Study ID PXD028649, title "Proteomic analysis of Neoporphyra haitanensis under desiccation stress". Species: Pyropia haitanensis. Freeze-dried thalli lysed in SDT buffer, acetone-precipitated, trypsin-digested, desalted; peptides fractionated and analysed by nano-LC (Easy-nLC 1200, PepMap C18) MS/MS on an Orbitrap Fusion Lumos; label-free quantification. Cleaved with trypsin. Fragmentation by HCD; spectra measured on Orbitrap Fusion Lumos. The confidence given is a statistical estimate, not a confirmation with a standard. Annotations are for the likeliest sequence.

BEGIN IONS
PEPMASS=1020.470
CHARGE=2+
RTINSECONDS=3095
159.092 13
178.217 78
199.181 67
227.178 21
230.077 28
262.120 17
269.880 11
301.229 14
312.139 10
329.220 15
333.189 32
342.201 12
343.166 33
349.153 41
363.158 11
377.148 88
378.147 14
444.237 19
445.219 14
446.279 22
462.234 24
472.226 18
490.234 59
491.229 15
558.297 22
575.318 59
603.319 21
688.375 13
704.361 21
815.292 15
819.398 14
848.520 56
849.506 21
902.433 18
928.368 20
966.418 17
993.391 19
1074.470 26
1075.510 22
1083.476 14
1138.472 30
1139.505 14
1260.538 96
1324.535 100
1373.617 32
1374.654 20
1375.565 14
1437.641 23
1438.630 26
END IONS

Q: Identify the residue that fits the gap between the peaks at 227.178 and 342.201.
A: For a gap of 115.023, the match is aspartate (D), with residue mass 115.027.

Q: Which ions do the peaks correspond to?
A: 333.189: y2, 446.279: y3, 575.318: y4, 704.361: y5, 819.398: y6, 966.418: y7, 1138.472: y9, 1324.535: y11, 1437.641: y12, 227.178: b2, 342.201: b3, 603.319: b6, 558.297: y4-17, 1074.470: y9-64, 1260.538: y11-64, 1373.617: y12-64, 199.181: a2, 230.077: internal-DGG, 262.120: internal-GGF, 377.148: internal-DGGF, 159.092: W immonium

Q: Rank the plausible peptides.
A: LIDGGFIGEGDM(+15.99)DEELWK
Confidence: 0.99
Other contenders: none

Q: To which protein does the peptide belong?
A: Sulfate adenylyltransferase (atps, Q60FC6, Pyropia yezoensis), residues 253 to 270; it is shared, with other genes numbering 1.

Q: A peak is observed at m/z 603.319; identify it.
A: The peak at m/z 603.319 belongs to b6, i.e. the first 6 residues (LIDGGF), charge 1+.

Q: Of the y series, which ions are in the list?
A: y2, y3, y4, y5, y6, y7, y9, y11 and y12.